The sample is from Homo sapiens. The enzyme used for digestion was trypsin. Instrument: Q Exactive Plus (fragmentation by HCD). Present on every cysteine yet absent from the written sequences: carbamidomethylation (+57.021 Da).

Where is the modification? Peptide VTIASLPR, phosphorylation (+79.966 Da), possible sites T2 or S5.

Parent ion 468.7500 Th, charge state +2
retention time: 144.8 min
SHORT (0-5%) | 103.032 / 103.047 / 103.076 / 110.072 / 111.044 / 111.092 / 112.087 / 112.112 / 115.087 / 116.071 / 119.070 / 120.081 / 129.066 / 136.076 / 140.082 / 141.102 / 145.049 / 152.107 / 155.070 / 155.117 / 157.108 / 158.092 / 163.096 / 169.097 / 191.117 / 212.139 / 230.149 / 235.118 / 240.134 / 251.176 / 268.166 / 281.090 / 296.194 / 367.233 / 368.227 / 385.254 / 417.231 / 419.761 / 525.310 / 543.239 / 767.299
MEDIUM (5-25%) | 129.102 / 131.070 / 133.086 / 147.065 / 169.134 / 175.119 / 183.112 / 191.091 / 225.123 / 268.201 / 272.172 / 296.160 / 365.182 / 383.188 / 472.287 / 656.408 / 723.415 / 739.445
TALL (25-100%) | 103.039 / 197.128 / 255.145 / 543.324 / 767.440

y4 at 472.287, y5 at 543.324 and y6 at 656.408: consistent with T2, not with S5. T2 is the site: VT(ph)IASLPR.

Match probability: 99%
Assignments: 543.32 [y5], 255.15 [y2-NH3], 472.29 [y4], 656.41 [y6], 739.45 [y7-H3PO4], 183.11 [b2-H3PO4], 272.17 [y2], 175.12 [y1], 385.25 [y3], 158.09 [y1-NH3], 296.19 [b3-H3PO4], 281.09 [b2], 419.76 [precursor-H3PO4^2], 525.31 [y5-H2O], 112.09 [R-NH3 immonium], 368.23 [y3-NH3], 367.23 [b4-H3PO4], 157.11 [y1-H2O]